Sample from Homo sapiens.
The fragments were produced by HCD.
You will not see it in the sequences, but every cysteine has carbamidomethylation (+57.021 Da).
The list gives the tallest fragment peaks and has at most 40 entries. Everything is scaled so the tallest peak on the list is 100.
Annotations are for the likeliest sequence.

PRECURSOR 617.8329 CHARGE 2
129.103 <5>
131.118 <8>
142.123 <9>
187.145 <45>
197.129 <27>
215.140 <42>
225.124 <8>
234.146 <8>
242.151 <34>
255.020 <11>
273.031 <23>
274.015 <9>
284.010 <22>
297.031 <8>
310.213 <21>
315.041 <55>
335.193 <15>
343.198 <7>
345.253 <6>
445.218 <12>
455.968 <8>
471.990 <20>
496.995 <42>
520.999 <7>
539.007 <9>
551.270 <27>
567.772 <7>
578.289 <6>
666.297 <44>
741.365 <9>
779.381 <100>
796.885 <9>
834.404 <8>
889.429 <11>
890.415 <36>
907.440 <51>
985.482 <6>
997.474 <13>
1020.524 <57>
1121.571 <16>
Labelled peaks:
- y2, 234.146
- y3, 335.193
- y5, 551.270
- y6, 666.297
- y7, 779.381
- y8, 907.440
- y9, 1020.524
- y10, 1121.571
- b2, 215.140
- y1-H2O, 129.103
- y8-H2O, 889.429
- y8-NH3, 890.415
- y8-H2O^2, 445.218
- b2-H2O, 197.129
- b3-H2O, 310.213
- a2, 187.145
- internal LQ, 242.151
- internal TLQ, 343.198
Interpretation: LTLQLDSETSK
Match confidence: very strong
Elemental formula: C52H91N13O21
From protein: Protein inturned (INTU, Q9ULD6)
Order not shown by the fragments: S7-E8, S10-K11